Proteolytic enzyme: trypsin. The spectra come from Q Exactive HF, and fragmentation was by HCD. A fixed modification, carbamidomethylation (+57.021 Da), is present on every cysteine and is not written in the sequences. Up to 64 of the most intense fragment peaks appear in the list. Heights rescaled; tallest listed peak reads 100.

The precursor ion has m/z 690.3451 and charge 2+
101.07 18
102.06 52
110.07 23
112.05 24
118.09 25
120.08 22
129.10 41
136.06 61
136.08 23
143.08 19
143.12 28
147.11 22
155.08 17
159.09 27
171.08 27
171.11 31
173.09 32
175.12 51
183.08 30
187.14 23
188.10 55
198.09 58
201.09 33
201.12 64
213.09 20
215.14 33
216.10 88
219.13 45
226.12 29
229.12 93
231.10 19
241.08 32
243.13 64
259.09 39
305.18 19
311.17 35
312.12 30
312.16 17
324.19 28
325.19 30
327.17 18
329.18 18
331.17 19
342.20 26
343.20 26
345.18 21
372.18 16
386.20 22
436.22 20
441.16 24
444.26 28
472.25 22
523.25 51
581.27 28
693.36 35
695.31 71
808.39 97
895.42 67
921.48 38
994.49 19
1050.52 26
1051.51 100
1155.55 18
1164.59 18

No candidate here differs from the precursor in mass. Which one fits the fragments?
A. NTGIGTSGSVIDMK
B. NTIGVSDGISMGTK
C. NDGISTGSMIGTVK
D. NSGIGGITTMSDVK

Option B: NTIGVSDGISMGTK. Count of matched b and y ions: 5 for A, 13 for B, 1 for C and 1 for D.

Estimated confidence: 0.99
Annotated peaks:
| m/z | ion |
|---|---|
| 129.10 | y1-H2O |
| 147.11 | y1 |
| 188.10 | a2 |
| 198.09 | b2-H2O |
| 216.10 | b2 |
| 305.18 | y3 |
| 311.17 | b3-H2O |
| 312.16 | b3-NH3 |
| 329.18 | b3 |
| 386.20 | b4 |
| 436.22 | y4 |
| 523.25 | y5 |
| 693.36 | y7 |
| 808.39 | y8 |
| 895.42 | y9 |
| 994.49 | y10 |
| 1051.51 | y11 |
| 1164.59 | y12 |